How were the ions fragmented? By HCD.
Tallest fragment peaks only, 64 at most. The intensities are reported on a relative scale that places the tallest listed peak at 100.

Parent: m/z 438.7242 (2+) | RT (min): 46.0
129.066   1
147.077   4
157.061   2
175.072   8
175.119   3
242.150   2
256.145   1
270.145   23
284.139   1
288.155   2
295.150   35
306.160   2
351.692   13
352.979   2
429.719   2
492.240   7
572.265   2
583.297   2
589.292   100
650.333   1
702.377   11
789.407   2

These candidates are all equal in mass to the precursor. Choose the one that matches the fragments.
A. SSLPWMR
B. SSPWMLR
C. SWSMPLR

Answer: A

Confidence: very high, 99%
Annotation: a2 147.077, b2-H2O 157.061, b2 175.072, y1 175.119, internal-PW-CO 256.145, b3-H2O 270.145, internal-PW 284.139, b3 288.155, y4 2+ 295.150, y2 306.160, y5 2+ 351.692, p-H2O 2+ 429.719, y3 492.240, y4-NH3 572.265, y4 589.292, y5 702.377, y6 789.407